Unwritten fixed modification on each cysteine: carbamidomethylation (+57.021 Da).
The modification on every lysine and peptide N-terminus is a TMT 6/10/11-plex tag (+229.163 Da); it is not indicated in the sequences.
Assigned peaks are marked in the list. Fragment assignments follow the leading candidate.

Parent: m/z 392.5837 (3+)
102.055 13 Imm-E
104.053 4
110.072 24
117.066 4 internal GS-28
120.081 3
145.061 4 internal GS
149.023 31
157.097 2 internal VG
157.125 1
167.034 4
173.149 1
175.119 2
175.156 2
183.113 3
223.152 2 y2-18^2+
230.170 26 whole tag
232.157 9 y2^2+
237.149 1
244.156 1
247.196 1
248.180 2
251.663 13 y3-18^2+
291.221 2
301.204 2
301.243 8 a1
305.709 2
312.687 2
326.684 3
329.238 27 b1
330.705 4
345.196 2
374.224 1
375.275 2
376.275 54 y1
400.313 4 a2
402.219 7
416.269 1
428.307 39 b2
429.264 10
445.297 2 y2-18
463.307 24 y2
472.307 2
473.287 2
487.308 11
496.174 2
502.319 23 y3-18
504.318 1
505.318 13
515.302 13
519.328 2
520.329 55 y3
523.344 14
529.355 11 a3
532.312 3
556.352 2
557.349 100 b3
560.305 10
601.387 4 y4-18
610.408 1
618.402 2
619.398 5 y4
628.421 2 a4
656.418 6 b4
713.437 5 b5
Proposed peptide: VVEVGSK
ID confidence: 99%
Alternatives: n/a
Modifications: only the fixed ones | Chemical formula: C47[13C]8H96N10[15N]2O15 | Theoretical neutral mass: 1174.7327 Da | Bonds covered: 6 of 6 | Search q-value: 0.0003 | Precursor neutral mass: 1174.729 Da

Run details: The sample under study is from Mus musculus. Conditions of this sample: material: brain; tmt mix: wobbler and wild type; fraction: 12. The digestion used trypsin. The mass spectrometer was Q Exactive.